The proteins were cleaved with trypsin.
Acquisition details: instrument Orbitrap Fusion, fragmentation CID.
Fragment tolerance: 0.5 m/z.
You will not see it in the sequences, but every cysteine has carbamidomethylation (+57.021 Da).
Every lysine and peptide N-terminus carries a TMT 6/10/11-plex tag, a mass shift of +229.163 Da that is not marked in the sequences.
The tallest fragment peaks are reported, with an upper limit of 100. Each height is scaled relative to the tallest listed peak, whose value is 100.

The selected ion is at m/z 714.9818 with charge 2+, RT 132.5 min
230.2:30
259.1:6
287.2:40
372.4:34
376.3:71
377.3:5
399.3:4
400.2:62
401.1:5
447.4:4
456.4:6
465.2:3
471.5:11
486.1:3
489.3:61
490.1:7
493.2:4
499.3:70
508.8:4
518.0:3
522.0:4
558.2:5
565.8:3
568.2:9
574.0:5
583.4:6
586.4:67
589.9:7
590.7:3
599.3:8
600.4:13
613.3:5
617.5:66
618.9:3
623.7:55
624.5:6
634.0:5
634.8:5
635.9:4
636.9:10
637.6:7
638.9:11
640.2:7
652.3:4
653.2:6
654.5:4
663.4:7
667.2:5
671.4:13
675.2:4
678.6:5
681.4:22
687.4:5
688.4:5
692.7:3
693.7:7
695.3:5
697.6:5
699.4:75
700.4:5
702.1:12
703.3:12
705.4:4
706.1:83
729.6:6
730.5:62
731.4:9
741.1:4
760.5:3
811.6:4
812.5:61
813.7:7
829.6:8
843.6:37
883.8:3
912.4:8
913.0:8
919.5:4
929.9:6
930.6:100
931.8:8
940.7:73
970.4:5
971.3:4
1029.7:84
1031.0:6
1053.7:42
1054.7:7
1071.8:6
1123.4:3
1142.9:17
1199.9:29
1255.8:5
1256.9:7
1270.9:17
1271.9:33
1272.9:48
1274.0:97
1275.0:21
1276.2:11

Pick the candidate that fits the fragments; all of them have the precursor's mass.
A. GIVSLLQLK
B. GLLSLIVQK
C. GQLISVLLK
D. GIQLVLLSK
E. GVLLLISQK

The answer is A, GIVSLLQLK. Matches among the b and y ions: 16 for A, 8 for B, 6 for C, 6 for D and 7 for E.

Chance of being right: 99%
Fragment matches: 287.2 (b1+); 372.4 (a2+); 376.3 (y1+); 377.3 (y1+ 13C); 400.2 (b2+); 401.1 (b2+ 13C); 471.5 (a3+ or y2-H2O+); 489.3 (y2+); 490.1 (y2+ 13C); 499.3 (b3+); 586.4 (b4+); 600.4 (y3-NH3+); 617.5 (y3+); 681.4 (b5-H2O+); 699.4 (b5+); 700.4 (b5+ 13C); 706.1 (p-H2O++); 730.5 (y4+); 731.4 (y4+ 13C); 812.5 (b6+); 813.7 (b6+ 13C); 843.6 (y5+); 930.6 (y6+); 940.7 (b7+); 1029.7 (y7+); 1053.7 (b8+); 1054.7 (b8+ 13C); 1142.9 (y8+)